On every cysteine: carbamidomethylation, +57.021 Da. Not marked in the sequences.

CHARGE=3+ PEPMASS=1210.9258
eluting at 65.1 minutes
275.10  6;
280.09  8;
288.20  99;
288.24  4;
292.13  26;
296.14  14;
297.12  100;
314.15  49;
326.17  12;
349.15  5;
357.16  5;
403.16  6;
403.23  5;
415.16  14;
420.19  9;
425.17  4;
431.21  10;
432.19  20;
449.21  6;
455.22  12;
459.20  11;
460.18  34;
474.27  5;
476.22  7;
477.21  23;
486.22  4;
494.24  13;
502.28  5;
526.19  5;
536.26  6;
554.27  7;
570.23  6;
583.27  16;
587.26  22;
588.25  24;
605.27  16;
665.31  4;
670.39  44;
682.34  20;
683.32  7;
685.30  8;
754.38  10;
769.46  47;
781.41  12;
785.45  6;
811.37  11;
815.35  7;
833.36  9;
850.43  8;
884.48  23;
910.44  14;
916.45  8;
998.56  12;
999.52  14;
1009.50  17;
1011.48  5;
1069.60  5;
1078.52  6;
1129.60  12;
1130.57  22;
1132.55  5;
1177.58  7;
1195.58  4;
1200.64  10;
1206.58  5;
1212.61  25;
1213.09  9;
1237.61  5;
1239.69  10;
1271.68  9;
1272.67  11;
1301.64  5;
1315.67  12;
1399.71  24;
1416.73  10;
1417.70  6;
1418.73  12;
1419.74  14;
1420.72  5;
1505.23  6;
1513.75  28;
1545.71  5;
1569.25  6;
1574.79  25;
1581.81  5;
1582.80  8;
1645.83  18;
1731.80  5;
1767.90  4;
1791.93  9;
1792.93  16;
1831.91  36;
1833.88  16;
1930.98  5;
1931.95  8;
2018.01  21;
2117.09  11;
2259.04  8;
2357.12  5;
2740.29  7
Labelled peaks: 288.20 = y(2) | 403.23 = y(3) | 474.27 = y(4) | 670.39 = y(6) | 769.46 = y(7) | 884.48 = y(8) | 999.52 = y(9) | 1130.57 = y(10) | 1315.67 = y(12) | 1416.73 = y(13) | 1574.79 = y(15) | 1645.83 = y(16) | 1831.91 = y(17) | 916.45 = y(17)++ | 1930.98 = y(18) | 2018.01 = y(19) | 1009.50 = y(19)++ | 2117.09 = y(20) | 1301.64 = y(24)++ | 1399.71 = y(26)++ | 1513.75 = y(28)++ | 314.15 = b(3) | 477.21 = b(4) | 605.27 = b(5) | 833.36 = b(7) | 1505.23 = y(28)-NH3++ | 1569.25 = y(29)-NH3++ | 296.14 = b(3)-H2O | 297.12 = b(3)-NH3 | 459.20 = b(4)-H2O | 460.18 = b(4)-NH3 | 587.26 = b(5)-H2O | 588.25 = b(5)-NH3 | 685.30 = b(6)-NH3 | 815.35 = b(7)-H2O | 1011.48 = b(9)-H2O | 449.21 = a(4) | 292.13 = internal-QY | 326.17 = internal-PVE | 349.15 = internal-GQY | 357.16 = internal-QPM | 420.19 = internal-QYQ | 455.22 = internal-PVEE | 486.22 = internal-VEEQ | 554.27 = internal-PMPVE | 583.27 = internal-PVEEQ | 682.34 = internal-PVEEQV
Peptide call: QGQYQPMPVEEQVVSVWAGTTGKMDDVPVADIR
Confidence: very strong, 99%
Also possible: nothing close
Modified residues: none; Molecular formula: C158H248N42O52S2; Error: +1.7 ppm; Matched intensity: 67%; Bonds covered: 21 of 32; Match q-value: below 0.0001; Neutral mass: 3629.756 Da
Likely interfering peptide: TLTDPTPLYFAAGTADLAVQQAR (2+), giving 502.28 = y(4) | 1129.60 = y(11) | 1200.64 = y(12) | 1271.68 = y(13) | 1581.81 = y(15)

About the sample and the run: Derived from Streptomyces peucetius subsp. caesius. Proteolysis was carried out with trypsin. Run on Q Exactive HF, fragmented with HCD.